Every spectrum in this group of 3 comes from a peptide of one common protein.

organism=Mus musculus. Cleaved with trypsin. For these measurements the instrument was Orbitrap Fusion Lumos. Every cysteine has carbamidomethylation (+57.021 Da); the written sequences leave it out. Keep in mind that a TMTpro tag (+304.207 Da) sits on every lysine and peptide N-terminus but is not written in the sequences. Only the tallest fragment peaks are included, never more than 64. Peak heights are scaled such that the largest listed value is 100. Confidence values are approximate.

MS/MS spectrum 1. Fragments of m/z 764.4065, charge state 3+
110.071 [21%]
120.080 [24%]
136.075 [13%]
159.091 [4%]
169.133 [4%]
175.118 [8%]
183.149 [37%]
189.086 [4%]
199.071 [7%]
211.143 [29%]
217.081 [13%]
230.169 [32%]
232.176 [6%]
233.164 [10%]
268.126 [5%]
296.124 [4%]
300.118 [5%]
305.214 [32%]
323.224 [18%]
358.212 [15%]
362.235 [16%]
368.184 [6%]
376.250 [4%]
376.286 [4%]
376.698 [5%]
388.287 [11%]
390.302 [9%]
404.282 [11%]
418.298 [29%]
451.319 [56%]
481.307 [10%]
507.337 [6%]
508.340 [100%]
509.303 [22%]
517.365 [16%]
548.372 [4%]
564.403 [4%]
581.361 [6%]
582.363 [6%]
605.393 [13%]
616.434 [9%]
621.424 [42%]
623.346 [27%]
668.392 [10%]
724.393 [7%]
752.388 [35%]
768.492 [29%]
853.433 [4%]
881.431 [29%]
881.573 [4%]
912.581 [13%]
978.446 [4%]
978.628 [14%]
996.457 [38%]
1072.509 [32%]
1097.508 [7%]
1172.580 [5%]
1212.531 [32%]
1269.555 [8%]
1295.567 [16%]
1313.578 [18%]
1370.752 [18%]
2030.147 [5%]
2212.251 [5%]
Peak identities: 451.319: y1, 508.340: y2, 621.424: y3, 768.492: y4, 881.573: y5, 978.628: y6, 362.235: b1, 509.303: b2, 623.346: b3, 752.388: b4, 881.431: b5, 996.457: b6, 1097.508: b7, 1212.531: b8, 1313.578: b9, 978.446: b6-H2O, 1295.567: b9-H2O, 481.307: a2, 724.393: a4, 853.433: a5, 183.149: internal-PL-CO, 189.086: internal-DT-CO, 199.071: internal-DT-H2O, 211.143: internal-PL, 217.081: internal-DT, 358.212: internal-PLF, 120.080: imm. F, 305.214: intact tag
Likeliest peptide: GFNEEDTDTPLFIGK
Probability correct: 99%

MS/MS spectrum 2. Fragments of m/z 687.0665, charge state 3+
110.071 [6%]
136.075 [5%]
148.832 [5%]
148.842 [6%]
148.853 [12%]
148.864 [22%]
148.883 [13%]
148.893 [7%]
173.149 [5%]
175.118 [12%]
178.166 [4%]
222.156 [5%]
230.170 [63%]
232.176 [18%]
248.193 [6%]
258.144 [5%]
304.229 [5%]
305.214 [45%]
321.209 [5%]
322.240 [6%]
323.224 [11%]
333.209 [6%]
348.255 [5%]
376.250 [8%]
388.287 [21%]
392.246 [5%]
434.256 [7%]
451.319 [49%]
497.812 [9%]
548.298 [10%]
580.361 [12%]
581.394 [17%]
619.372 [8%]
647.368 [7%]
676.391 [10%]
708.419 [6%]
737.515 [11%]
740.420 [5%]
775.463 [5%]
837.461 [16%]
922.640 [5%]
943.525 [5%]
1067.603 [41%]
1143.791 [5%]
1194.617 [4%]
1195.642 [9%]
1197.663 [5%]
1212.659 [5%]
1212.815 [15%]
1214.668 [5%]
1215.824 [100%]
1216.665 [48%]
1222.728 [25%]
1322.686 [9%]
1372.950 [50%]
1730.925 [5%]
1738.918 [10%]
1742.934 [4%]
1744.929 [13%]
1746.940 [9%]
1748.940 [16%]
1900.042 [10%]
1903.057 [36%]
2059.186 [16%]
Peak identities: 451.319: y1, 580.361: y2, 708.419: y3, 837.461: y4, 1194.617: y7, 1322.686: y8, 737.515: b1, 497.812: b3++, 1222.728: b5, 676.391: b6++, 740.420: b7++, 2059.186: precursor, 305.214: intact tag
Likeliest peptide: KQELDEQEK
Probability correct: 99%

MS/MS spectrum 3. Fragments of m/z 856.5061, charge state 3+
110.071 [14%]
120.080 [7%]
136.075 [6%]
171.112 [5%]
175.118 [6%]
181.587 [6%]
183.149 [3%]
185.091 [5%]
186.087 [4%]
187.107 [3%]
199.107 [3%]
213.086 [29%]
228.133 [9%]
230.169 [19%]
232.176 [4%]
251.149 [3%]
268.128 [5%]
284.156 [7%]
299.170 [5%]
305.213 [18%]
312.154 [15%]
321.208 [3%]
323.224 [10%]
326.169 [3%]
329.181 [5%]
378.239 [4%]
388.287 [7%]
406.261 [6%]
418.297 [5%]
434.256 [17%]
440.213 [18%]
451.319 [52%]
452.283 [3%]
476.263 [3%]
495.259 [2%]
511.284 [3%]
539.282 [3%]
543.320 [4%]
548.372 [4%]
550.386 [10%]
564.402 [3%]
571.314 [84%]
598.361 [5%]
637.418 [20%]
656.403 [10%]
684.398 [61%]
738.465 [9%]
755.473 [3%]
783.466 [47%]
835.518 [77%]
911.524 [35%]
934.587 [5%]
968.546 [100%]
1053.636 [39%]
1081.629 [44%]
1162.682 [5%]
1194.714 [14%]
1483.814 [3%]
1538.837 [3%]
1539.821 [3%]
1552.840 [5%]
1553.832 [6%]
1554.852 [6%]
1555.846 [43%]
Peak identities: 451.319: y1, 550.386: y2, 637.418: y3, 738.465: y4, 835.518: y5, 934.587: y6, 434.256: b1, 571.314: b2, 684.398: b3, 783.466: b4, 911.524: b5, 968.546: b6, 1081.629: b7, 1194.714: b8, 476.263: b6-NH3++, 406.261: a1, 543.320: a2, 656.403: a3, 755.473: a4, 1053.636: a7, 171.112: internal-GL, 185.091: internal-PD-CO, 186.087: internal-QG, 187.107: internal-SV, 199.107: internal-PT, 213.086: internal-PD, 228.133: internal-VQ, 251.149: internal-HL, 299.170: internal-QGL, 312.154: internal-PDV, 326.169: internal-LPD, 440.213: internal-PDVQ, 539.282: internal-PDVQV, 110.071: imm. H, 305.213: intact tag
Likeliest peptide: EHLVQGLLPDVQVPTSVK
Probability correct: 99%

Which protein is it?
Structural maintenance of chromosomes flexible hinge domain-containing protein 1 (Smchd1, Q6P5D8).